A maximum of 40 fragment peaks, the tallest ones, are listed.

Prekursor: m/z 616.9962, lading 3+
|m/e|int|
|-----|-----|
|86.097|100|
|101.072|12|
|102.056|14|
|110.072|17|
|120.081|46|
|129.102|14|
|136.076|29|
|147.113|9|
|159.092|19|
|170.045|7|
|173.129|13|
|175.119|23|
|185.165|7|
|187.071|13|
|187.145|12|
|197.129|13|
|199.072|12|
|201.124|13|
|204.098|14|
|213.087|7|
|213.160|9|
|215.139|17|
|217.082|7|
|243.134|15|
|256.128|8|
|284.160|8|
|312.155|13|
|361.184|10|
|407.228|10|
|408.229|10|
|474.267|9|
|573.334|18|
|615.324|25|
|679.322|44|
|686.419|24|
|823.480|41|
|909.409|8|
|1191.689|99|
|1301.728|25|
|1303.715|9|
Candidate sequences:
1. ESLEAQPGTLHLVLGER (confidence 99%)
Elemental formula: C80H133N23O27 | Monoisotopic mass: 1847.9741 Da | Backbone bonds with an ion: 8 of 16 | From protein: diacylglycerol O-acyltransferase (SMACR_04324, A0A8S9A6D7) | Neutral mass: 1847.967 Da | Residues whose order the peaks leave open: E1-S2, L3-Q6, P7-L10, G15-E16
Peak assignments:
* 86.097 = imm. L/I
* 101.072 = imm. Q
* 102.056 = a1
* 110.072 = imm. H
* 173.129 = int SL-CO
* 175.119 = y1
* 185.165 = int LV-CO
* 187.071 = int GE
* 187.145 = int TL-CO
* 197.129 = int TL-H2O
* 199.072 = b2-H2O
* 201.124 = int SL
* 213.160 = int LV
* 215.139 = int TL
* 217.082 = b2
* 243.134 = int LE
* 256.128 = int PGT
* 312.155 = b3-H2O
* 361.184 = y3
* 474.267 = y4
* 573.334 = y5
* 686.419 = y6
* 823.480 = y7
* 1191.689 = y11
* 1301.728 = y12-H2O

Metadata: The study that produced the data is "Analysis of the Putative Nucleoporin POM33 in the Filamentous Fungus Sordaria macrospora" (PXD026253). Taxonomy: Sordaria macrospora. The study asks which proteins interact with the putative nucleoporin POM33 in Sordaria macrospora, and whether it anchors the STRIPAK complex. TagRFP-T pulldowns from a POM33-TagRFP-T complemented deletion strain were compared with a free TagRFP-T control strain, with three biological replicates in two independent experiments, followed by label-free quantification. Experimental condition: material: mycelium; medium: biomalt maize medium (BMM), liquid; time: 3 days growth; extract: anti-TagRFP-T pulldown, in-gel tryptic digest. The peptides result from digestion with trypsin. Note that the instrument was Q Exactive HF. These are deconvoluted peaks, so an ion of higher charge, the precursor included, can appear at its 1+ m/z.